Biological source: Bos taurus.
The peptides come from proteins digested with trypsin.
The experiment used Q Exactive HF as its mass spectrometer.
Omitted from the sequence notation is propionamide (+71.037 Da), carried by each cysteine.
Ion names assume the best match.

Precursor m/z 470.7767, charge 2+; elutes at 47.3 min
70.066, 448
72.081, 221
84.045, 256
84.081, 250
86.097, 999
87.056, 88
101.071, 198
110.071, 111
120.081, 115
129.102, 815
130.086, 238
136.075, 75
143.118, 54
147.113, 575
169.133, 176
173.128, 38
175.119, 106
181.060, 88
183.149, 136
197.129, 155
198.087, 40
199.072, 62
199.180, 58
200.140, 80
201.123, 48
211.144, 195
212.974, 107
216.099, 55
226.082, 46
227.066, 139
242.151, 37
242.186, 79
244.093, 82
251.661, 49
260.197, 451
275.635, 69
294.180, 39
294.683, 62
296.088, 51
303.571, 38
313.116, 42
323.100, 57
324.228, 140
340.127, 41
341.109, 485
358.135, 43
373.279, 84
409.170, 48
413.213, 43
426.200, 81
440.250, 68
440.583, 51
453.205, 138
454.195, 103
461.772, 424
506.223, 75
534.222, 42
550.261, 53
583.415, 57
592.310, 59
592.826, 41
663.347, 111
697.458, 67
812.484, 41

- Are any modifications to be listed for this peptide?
  No modification to report.

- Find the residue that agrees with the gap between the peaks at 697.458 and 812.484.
  The spacing of 115.026 matches aspartate (D), whose residue mass is 115.027.

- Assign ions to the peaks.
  {"147.113": "y1 +K", "260.197": "y2 +L", "373.279": "y3 +I", "583.415": "y5 +LP", "697.458": "y6 +N", "812.484": "y7 +D", "244.093": "b2 +QD", "358.135": "b3 +N", "129.102": "y1-18", "130.086": "y1-17", "242.186": "y2-18", "226.082": "b2-18", "227.066": "b2-17", "340.127": "b3-18", "341.109": "b3-17", "453.205": "b4-18", "454.195": "b4-17", "550.261": "b5-18", "663.347": "b6-18", "101.071": "a1", "216.099": "a2", "461.772": "prec-18^2", "183.149": "int(LP-28)", "211.144": "int(LP)", "324.228": "int(LPI)", "70.066": "imm P", "84.045": "imm Q-17", "84.081": "imm K-17", "86.097": "imm L/I", "87.056": "imm N"}

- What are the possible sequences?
  QDNLPILK
Confidence in the match: 99%

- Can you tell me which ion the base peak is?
  m/z: 86.097 | Ion: imm L/I | Description: the immonium ion of leucine or isoleucine

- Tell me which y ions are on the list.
  y1, y2, y3, y5, y6 and y7.